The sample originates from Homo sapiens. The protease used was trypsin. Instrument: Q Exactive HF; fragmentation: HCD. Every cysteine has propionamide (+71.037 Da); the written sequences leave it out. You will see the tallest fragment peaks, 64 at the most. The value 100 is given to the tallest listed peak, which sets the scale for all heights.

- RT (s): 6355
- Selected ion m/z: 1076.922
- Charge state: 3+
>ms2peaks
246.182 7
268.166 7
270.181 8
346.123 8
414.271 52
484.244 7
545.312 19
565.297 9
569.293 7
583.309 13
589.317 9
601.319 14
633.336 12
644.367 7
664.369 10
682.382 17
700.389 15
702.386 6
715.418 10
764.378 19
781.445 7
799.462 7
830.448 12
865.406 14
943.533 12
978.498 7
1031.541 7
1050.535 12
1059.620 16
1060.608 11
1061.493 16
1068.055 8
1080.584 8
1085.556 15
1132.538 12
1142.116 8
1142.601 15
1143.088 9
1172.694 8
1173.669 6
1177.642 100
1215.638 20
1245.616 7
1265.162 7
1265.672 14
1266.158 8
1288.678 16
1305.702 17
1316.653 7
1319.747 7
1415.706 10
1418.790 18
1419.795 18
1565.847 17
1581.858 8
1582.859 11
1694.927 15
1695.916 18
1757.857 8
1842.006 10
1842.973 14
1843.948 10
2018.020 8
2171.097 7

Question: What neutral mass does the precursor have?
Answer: 3227.744 Da, the result of (m/z minus 1.00728) times 3.

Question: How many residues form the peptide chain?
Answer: Peptide length = 29 residues.

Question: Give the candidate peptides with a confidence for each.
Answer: VVATESLVFLAEQFEFLQPHLDAVMPAVK (prob. 0.90)

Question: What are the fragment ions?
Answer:
y11 1177.642
y4 414.271
y21^2 1215.638
y5 545.312
y13 isotope 1419.795
y13 1418.790
y14 1565.847
b7-18 682.382
y12 1305.702
b10 1059.620
y12-17 1288.678
y19^2 1085.556
b7 700.389
y22^2 isotope 1265.672
y8 830.448
internal PHLDAV 633.336
y9 943.533
y7 715.418
y11^2 589.317
y10 1080.584
y20^2 1142.116
b3 270.181
internal PAV 268.166
y2 246.182
b8 799.462
b6-18 569.293
b8-18 781.445
y22^2 1265.162

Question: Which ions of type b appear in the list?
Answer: b3, b7, b8 and b10.

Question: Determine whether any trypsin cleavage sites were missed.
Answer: Zero.

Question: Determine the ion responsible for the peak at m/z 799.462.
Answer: m/z 799.462, ion b8, the first 8 residues (VVATESLV), charge 1+.

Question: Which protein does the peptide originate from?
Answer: Syndetin (VPS50, Q96JG6), residues 730 to 758.